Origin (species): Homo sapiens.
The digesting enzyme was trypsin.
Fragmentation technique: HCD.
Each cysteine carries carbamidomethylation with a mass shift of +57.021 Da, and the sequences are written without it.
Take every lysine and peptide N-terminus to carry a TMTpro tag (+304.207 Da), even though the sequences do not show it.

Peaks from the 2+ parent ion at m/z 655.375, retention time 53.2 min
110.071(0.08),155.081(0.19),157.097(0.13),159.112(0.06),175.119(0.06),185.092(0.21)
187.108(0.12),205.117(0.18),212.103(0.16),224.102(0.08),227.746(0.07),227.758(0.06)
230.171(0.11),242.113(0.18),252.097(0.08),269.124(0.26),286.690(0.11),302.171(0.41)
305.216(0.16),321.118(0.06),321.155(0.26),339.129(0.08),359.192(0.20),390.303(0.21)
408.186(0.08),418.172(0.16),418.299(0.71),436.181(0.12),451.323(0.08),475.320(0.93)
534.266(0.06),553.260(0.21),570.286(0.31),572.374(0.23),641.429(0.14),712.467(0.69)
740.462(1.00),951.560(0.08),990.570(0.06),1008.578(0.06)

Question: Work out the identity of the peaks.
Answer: b(5)+ 740.462, b(2)+ 475.320, b(1)+ 418.299, a(5)+ 712.467, y(3)+ 302.171, y(6)+ 570.286, internal PNG 269.124, b(3)+ 572.374, y(6)-NH3+ 553.260, a(1)+ 390.303, internal PS 185.092, y(4)+ 359.192, internal GP 155.081, internal GPS 242.113, y(2)+ 205.117, internal PN 212.103, cleaved tag 305.216, internal PS-CO 157.097, y(2)-H2O+ 187.108, internal GPS-H2O 224.102, b(7)+ 951.560, internal PPAPNG 534.266, b(8)+ 1008.578, b(8)-H2O+ 990.570

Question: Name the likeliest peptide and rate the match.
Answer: LGPPAPNGPSV, probability 0.99